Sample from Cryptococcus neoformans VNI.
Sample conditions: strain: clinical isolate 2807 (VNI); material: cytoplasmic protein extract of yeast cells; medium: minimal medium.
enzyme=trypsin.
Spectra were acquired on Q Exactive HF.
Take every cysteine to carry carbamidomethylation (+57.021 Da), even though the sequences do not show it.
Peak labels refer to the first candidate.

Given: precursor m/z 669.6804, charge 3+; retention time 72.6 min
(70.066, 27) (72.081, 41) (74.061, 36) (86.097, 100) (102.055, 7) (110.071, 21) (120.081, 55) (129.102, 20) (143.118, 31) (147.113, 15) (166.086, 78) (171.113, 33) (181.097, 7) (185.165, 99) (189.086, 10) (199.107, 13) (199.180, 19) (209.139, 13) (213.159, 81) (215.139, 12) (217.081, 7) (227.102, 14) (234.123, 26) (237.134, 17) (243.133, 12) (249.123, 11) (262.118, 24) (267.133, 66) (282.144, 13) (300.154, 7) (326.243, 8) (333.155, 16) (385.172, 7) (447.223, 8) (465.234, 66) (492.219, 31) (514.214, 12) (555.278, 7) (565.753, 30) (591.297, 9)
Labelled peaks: Imm-V at 72.081 | y1++ at 74.061 | Imm-L/I at 86.097 | Imm-E at 102.055 | Imm-F at 120.081 | y1-H2O at 129.102 | y1 at 147.113 | a2 at 185.165 | internal ES-CO at 189.086 | b2 at 213.159 | internal IE-CO at 215.139 | internal ES at 217.081 | internal IE at 243.133 | b3 at 326.243 | y5 at 591.297
Proposed sequence: LVIEEANKGESFVVDTEK (confidence 60%)
Observed mass: 2006.019 Da